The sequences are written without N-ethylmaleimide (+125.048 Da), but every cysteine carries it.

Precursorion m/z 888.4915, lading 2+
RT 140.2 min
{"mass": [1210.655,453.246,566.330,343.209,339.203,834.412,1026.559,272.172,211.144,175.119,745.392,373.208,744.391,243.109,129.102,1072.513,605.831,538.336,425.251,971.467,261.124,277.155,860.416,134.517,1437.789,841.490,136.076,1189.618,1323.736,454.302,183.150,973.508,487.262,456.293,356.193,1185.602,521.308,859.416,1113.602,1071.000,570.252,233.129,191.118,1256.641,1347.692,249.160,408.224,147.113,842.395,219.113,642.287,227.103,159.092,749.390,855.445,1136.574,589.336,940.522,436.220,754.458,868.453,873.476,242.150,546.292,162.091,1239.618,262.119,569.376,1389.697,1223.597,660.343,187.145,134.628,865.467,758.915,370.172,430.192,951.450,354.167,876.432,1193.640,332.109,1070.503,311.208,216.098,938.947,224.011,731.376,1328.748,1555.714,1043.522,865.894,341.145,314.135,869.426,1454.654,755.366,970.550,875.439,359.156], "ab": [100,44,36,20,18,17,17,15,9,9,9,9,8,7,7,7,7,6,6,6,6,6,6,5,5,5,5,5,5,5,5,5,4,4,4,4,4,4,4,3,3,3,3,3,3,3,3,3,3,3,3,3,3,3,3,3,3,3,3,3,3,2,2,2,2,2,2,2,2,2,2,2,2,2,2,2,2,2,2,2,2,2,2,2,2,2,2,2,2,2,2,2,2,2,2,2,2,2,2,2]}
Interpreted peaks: y1+ = 175.119, a2+ = 183.150, b2+ = 211.144, int. QS = 216.098, int. QL = 242.150, int. QN = 243.109, y2+ = 272.172, a3+ = 311.208, b3+ = 339.203, y3+ = 343.209, int. QNL = 356.193, int. PSGQ = 370.172, a4+ = 425.251, b4-NH3+ = 436.220, b4+ = 453.246, y4+ = 456.293, a5+ = 538.336, b5+ = 566.330, y5+ = 569.376, y12++ = 605.831, y7+ = 754.458, y8+ = 841.490, y11+ = 1113.602, y12+ = 1210.655, y13+ = 1323.736, y14+ = 1437.789
Rank 1: [Delta:H(2)C(2)]-IAQNLPSGQSGQLIAPR
Estimated probability: 90%
Error: -0.3 ppm; Intensity explained: 55%; Bonds covered: 12 of 16; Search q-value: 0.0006; Measured neutral mass: 1774.968 Da; Order not fixed by the main ion series: I1-A2, S7-Q9, G11-Q12

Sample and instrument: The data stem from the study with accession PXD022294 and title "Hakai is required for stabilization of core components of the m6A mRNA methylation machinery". The sample was obtained from Drosophila melanogaster. Conditions of this sample: strain: S2R+; material: cells; genotype: control knockdown (lacZ dsRNA). The digest was prepared with trypsin. Spectra were acquired by HCD fragmentation; the instrument was Q Exactive Plus.